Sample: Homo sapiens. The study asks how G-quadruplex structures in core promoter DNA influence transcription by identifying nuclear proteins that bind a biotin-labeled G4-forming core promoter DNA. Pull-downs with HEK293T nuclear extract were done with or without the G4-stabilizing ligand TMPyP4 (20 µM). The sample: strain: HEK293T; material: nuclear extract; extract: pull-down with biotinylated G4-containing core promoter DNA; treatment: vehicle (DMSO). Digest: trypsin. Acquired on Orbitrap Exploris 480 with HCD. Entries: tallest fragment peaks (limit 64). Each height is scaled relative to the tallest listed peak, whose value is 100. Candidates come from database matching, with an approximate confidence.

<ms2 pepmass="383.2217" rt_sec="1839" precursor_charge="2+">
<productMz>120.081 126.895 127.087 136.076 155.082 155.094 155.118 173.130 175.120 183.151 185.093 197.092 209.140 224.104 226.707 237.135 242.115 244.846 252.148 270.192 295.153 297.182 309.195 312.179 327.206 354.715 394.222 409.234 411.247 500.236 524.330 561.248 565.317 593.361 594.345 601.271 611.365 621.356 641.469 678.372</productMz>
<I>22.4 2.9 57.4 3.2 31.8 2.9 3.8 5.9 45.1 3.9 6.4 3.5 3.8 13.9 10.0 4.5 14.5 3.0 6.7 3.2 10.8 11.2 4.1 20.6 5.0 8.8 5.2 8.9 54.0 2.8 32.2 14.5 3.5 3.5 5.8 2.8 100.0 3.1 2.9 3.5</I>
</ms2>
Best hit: GPSIVHR
Certainty: 99%
PTMs: none; Monoisotopic mass: 764.4293 Da; Precursor mass error: -0.6 ppm; Share of listed intensity explained: 76%; Cleavages seen: 6 of 6; Order not fixed by the main ion series: none
Fragment annotation: y_1 175.120, y_2 312.179, y_3 411.247, y_4 524.330, y_5 611.365, y_6^2 354.715, b_2 155.082, b_3 242.115, y_2-NH3 295.153, y_3-NH3 394.222, y_5-H2O^2 297.182, b_3-H2O 224.104, a_2 127.087, int(PS) 185.093, int(VH-CO) 209.140, int(VH) 237.135